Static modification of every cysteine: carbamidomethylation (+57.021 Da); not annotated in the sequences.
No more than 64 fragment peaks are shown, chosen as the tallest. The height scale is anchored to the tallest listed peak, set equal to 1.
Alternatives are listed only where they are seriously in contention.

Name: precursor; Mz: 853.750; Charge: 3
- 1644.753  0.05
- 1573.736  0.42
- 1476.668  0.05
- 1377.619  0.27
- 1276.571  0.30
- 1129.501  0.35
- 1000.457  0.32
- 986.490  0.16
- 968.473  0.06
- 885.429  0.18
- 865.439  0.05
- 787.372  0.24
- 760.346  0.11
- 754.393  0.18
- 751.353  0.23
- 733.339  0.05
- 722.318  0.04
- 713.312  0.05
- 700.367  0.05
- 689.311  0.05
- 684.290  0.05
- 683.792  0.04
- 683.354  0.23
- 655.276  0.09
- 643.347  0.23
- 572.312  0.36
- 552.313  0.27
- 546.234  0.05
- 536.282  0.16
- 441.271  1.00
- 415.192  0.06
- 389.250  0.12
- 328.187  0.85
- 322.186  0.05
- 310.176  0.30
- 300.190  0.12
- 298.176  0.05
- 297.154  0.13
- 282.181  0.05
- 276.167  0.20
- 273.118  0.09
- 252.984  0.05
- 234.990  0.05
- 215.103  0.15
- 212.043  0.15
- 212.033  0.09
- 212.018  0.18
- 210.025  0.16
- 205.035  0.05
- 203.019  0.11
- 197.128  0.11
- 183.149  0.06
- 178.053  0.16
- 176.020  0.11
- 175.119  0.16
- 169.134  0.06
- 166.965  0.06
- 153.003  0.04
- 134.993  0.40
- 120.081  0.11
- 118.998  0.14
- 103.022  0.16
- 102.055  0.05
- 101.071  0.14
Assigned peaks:
imm. Q: 101.071
imm. E: 102.055
imm. F: 120.081
int. PV-CO: 169.134
y1: 175.119
int. PV: 197.128
b2: 215.103
int. GSQ: 273.118
y2: 276.167
int. QAP: 297.154
int. PVT: 298.176
a3: 300.190
b3-H2O: 310.176
b3: 328.187
y3: 389.250
b4: 441.271
y4: 552.313
b5: 572.312
b6: 643.347
y5: 683.354
y11^2: 689.311
b7: 700.367
y6: 754.393
y13^2: 787.372
y7: 885.429
b10: 986.490
y8: 1000.457
y9: 1129.501
y10: 1276.571
y11: 1377.619
y13: 1573.736
Proposed peptide: [Acetyl]-ATLLMAGSQAPVTFEDMAMYLTR (high)
Share of listed intensity explained: 69%
Backbone bonds with an ion: 18 of 22
Protein: Zinc finger protein 436 (ZNF436, Q9C0F3)
Protein positions: 3-25

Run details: The sample was obtained from Homo sapiens. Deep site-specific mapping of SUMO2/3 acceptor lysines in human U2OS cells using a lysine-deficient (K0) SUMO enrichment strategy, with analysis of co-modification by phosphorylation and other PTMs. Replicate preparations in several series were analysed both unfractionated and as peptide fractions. Ion dissociation was performed by HCD.